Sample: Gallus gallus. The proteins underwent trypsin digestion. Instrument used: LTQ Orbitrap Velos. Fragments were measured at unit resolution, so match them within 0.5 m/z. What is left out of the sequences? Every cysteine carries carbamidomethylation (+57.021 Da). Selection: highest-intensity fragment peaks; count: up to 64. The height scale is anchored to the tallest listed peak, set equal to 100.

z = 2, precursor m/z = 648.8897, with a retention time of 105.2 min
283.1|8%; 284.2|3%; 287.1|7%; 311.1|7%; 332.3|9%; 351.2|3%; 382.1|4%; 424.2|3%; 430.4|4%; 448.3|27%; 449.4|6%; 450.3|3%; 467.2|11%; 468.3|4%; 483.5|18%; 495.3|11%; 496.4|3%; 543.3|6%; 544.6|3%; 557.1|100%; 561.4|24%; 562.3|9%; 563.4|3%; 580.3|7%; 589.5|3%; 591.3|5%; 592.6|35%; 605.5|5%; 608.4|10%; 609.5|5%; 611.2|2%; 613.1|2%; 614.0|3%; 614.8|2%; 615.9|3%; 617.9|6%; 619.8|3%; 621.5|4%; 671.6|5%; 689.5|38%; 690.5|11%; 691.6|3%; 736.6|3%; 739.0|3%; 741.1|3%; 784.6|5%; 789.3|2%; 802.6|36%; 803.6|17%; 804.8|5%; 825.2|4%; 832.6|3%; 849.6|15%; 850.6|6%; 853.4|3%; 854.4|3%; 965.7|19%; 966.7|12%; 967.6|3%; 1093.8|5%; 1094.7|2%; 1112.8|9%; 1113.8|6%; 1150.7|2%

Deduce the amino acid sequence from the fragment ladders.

Neutral precursor mass: 1295.765 Da, from m/z 648.8897 at charge 2+.

Reading the y ions from the C-terminus, with water plus a proton (19.018) as the start:
y? 351.2: +332.2 = a stretch of undetermined residues
y? 448.3: +97.1 = P
y? 561.4: +113.1 = L/I
y? 689.5: +128.1 = K/Q
y? 802.6: +113.1 = L/I
y? 965.7: +163.1 = Y
y? 1112.8: +147.1 = F
Mass difference, last y ion to MH+: 184.0 = tentatively A + L/I, or P + S, order unknown

b ions: N-terminus first, starting mass one proton (1.007):
b? 332.3: +331.3 = a stretch of undetermined residues
b? 495.3: +163.0 = Y
b? 608.4: +113.1 = L/I
b? 736.6: +128.2 = K/Q
b? 849.6: +113.0 = L/I
b? 1093.8: +244.2 = tentatively D + E, or F + P, or L/I + M, or M(+15.99) + P, order unknown
b? 1150.7: +56.9 = G
Between the last b ion and the whole peptide (MH+ - H2O): 128.1 = K/Q

Between the cleavages of b 1093.8 and y 351.2, by the precursor mass: 147.2 = F

Partial sequence: <184.0>FYL(K/Q)LPFG(K/Q). I and L are not distinguished.

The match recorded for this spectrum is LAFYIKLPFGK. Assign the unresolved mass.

LA weighs 184.121, for the gap of 184.0.
Peptide mass: 1295.764 Da (calculated).

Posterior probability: 99%
Marked peaks:
| m/z | ion |
|---|---|
| 332.3 | b3 |
| 351.2 | y3 |
| 448.3 | y4 |
| 449.4 | y4 13C |
| 467.2 | a4 |
| 483.5 | y8++ |
| 495.3 | b4 |
| 496.4 | b4 13C |
| 557.1 | y9++ |
| 561.4 | y5 |
| 562.3 | y5 13C |
| 592.6 | y10++ |
| 608.4 | b5 |
| 609.5 | b5 13C |
| 689.5 | y6 |
| 690.5 | y6 13C |
| 736.6 | b6 |
| 784.6 | y7-H2O |
| 802.6 | y7 |
| 803.6 | y7 13C |
| 832.6 | b7-NH3 |
| 849.6 | b7 |
| 850.6 | b7 13C |
| 965.7 | y8 |
| 966.7 | y8 13C |
| 1093.8 | b9 |
| 1112.8 | y9 |
| 1113.8 | y9 13C |
| 1150.7 | b10 |